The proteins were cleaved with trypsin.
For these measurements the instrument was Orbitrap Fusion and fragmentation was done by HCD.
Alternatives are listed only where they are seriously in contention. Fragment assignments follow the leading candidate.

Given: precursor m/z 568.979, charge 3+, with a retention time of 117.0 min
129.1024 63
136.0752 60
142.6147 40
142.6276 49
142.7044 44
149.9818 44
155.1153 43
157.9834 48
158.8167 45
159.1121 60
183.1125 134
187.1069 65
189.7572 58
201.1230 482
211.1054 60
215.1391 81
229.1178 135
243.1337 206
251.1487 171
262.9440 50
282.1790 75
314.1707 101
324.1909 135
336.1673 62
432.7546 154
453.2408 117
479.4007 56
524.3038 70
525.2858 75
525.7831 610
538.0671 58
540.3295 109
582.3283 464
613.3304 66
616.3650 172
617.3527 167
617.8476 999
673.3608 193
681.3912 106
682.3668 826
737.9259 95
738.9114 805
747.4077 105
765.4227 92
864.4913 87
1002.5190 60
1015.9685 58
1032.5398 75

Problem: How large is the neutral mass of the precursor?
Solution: Neutral mass = 3 × (m/z − 1.00728) = 1703.915 Da.

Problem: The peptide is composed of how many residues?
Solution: A total of 15 residues.

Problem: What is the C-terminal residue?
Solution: Arginine, R.

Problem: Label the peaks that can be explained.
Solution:
mz,ion
617.8476,y(11)++
682.3668,y(12)++
738.9114,y(13)++
525.7831,y(9)++
201.1230,a(2)
582.3283,y(10)++
243.1337,LE internal
673.3608,y(12)-H2O++
617.3527,y(5)-NH3
432.7546,y(7)++
324.1909,b(3)-H2O
229.1178,b(2)
453.2408,b(4)-H2O
747.4077,y(6)-H2O
314.1707,LEA internal
765.4227,y(6)
864.4913,y(7)
215.1391,LE-CO internal
1032.5398,y(9)-H2O
282.1790,y(2)
187.1069,VS internal
159.1121,VS-CO internal
211.1054,b(2)-H2O

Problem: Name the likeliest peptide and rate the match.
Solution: EVLEALGEVMVSR[Label:13C(6)15N(4)]PR[Label:13C(6)15N(4)] - 0.99